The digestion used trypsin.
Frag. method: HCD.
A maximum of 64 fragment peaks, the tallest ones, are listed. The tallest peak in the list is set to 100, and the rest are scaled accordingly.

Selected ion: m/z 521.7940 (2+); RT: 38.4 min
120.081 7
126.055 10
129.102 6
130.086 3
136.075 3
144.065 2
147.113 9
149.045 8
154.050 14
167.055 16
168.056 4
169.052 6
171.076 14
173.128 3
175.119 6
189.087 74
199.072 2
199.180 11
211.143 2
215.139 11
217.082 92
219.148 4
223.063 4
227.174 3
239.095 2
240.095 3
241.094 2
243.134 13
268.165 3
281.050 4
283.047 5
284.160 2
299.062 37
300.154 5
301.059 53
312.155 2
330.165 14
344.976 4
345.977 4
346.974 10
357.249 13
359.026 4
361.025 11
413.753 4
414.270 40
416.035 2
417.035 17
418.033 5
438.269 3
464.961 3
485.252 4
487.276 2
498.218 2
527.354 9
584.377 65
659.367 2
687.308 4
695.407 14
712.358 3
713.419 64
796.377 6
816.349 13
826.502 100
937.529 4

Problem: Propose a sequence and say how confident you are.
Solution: SELEGLGPLK
Conf.: 0.99
Runners-up: none

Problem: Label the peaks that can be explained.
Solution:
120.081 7 ?
126.055 10 ?
129.102 6 y1-18
130.086 3 y1-17
136.075 3 ?
144.065 2 ?
147.113 9 y1
149.045 8 ?
154.050 14 ?
167.055 16 ?
168.056 4 ?
169.052 6 ?
171.076 14 ?
173.128 3 ?
175.119 6 ?
189.087 74 a2
199.072 2 b2-18
199.180 11 ?
211.143 2 internal PL
215.139 11 internal EL-28
217.082 92 b2
219.148 4 ?
223.063 4 ?
227.174 3 ?
239.095 2 ?
240.095 3 ?
241.094 2 ?
243.134 13 internal EL
268.165 3 internal LGP
281.050 4 ?
283.047 5 ?
284.160 2 ?
299.062 37 ?
300.154 5 internal LEG
301.059 53 ?
312.155 2 b3-18
330.165 14 b3
344.976 4 ?
345.977 4 ?
346.974 10 ?
357.249 13 y3
359.026 4 ?
361.025 11 ?
413.753 4 y8^2
414.270 40 y4
416.035 2 ?
417.035 17 ?
418.033 5 ?
438.269 3 ?
464.961 3 ?
485.252 4 ?
487.276 2 ?
498.218 2 b5-18
527.354 9 y5
584.377 65 y6
659.367 2 ?
687.308 4 ?
695.407 14 y7-18
712.358 3 ?
713.419 64 y7
796.377 6 ?
816.349 13 ?
826.502 100 y8
937.529 4 y9-18

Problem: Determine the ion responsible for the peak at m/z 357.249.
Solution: m/z 357.249 = y3; the last 3 residues (PLK), charge 1+.

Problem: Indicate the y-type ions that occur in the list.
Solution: y1, y3, y4, y5, y6, y7 and y8.

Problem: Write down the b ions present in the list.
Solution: b2 and b3.